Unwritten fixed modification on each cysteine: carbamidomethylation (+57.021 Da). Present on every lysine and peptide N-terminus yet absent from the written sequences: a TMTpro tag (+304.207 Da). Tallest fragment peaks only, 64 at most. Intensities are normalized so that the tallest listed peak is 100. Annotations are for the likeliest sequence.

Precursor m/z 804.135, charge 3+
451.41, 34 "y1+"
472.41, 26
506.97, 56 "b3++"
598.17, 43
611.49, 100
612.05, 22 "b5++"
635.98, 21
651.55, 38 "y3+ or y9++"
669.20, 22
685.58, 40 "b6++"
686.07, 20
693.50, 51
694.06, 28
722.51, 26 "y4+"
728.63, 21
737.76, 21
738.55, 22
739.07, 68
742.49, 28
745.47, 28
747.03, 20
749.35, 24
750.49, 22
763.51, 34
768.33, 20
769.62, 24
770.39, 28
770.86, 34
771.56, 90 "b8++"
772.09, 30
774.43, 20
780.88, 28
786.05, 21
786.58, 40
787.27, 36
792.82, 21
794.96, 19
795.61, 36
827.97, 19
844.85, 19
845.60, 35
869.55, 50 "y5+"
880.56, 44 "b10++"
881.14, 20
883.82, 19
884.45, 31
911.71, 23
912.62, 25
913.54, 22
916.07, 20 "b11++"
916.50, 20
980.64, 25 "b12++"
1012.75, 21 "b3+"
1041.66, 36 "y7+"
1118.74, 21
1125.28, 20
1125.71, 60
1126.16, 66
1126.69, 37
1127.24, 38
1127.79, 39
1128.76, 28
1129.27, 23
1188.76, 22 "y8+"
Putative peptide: KFQPLFGDFAAEK
Match probability: 0.99
Mods: only the fixed ones
Calculated mass: 2409.3878 Da
Explained intensity: 26%
Bonds covered: 8 of 12
Source protein: Ribosome biogenesis regulatory protein homolog (RRS1, Q15050)
Residues: 253-265
Species: Homo sapiens
Neutral mass: 2409.383 Da

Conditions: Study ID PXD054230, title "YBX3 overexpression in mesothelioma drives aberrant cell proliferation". Organism of origin: Homo sapiens. The study examines changes in RNA-binding proteins in malignant pleural mesothelioma using orthogonal organic phase separation (OOPS). Interfaces (RNA-bound proteins) and inputs (total proteome) of three patient-derived mesothelioma cell lines and healthy primary control cells grown under standard conditions were TMT-multiplexed and analysed, with each deposited result covering all cell lines. Digestion protease: trypsin. MS instrument: Orbitrap Fusion Lumos | fragmentation: CID. Fragment tolerance: 0.5 m/z.